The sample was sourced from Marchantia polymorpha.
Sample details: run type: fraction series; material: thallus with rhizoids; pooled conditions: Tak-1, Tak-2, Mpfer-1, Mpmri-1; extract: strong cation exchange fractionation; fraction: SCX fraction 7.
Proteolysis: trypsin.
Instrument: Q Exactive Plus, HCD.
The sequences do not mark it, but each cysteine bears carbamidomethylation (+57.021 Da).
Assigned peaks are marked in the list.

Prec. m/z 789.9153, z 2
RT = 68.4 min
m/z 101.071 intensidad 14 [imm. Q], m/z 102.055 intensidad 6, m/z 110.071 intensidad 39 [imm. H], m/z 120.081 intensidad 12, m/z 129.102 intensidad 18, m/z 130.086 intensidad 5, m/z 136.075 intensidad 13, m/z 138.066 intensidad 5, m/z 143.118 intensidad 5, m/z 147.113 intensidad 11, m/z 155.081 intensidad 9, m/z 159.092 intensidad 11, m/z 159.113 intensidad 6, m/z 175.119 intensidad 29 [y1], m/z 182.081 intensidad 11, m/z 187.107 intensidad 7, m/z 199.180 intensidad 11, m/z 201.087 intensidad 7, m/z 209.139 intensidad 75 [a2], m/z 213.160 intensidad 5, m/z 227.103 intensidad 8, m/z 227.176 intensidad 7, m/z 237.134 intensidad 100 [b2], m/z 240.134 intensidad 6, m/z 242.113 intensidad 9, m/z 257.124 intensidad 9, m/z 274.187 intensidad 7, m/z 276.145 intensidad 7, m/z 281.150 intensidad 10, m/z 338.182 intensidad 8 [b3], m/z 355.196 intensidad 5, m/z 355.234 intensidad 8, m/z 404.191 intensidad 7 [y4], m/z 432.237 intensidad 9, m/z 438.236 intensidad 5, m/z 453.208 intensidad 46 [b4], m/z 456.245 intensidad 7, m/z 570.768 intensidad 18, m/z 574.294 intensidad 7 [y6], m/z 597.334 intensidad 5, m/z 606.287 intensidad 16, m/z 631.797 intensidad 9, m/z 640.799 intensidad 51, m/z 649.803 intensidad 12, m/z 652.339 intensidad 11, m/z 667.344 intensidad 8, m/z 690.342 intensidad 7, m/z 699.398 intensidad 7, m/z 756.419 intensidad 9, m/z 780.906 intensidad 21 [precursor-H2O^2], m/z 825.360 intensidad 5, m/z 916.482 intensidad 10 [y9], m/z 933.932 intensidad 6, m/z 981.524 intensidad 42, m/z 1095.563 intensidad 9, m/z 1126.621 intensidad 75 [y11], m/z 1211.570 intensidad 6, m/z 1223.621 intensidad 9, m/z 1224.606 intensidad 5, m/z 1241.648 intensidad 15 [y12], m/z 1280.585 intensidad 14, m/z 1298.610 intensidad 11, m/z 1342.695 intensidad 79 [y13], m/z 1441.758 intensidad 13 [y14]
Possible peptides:
1. HVTDPITQLAVGGDR 99%
Matched intensity: 52%
Bonds covered: 8 of 14
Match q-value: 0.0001
Residues the ladder does not order: P5-I6, T7-L9, A10-V11, G12-D14